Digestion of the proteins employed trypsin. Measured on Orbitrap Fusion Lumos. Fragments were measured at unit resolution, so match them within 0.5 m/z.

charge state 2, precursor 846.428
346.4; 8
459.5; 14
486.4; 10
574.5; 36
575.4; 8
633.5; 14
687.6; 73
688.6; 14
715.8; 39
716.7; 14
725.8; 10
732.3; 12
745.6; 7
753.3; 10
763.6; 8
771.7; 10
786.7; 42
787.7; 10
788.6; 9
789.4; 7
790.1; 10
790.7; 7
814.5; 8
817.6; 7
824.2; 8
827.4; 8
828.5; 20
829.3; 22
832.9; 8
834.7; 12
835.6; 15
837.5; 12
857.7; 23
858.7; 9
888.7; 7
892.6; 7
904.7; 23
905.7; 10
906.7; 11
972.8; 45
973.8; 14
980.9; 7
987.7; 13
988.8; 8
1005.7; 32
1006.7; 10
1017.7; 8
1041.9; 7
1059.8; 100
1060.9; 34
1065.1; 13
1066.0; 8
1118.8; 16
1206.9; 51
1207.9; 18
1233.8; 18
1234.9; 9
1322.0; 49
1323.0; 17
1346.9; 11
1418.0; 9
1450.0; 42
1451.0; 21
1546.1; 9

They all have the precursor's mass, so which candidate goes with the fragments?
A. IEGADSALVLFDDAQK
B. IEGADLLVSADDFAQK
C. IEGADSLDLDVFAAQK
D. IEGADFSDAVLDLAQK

The answer is D.

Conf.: very high, 99%
Peak labels: y3 (346.4) | y4 (459.5) | b5 (486.4) | y5 (574.5) | y5 M+1 (575.4) | b6 (633.5) | y6 (687.6) | y6 M+1 (688.6) | y14++ (725.8) | y7 (786.7) | y7 M+1 (787.7) | y15++ (790.1) | b8-H2O (817.6) | b8 (835.6) | parent-H2O++ (837.5) | y8 (857.7) | y8 M+1 (858.7) | b9-H2O (888.7) | b9 (906.7) | y9 (972.8) | y9 M+1 (973.8) | b10-H2O (987.7) | b10-H2O M+1 (988.8) | b10 (1005.7) | b10 M+1 (1006.7) | y10-H2O (1041.9) | y10 (1059.8) | y10 M+1 (1060.9) | b11 (1118.8) | y11 (1206.9) | y11 M+1 (1207.9) | b12 (1233.8) | b12 M+1 (1234.9) | y12 (1322.0) | y12 M+1 (1323.0) | b13 (1346.9) | b14 (1418.0) | y14 (1450.0) | y14 M+1 (1451.0) | b15 (1546.1)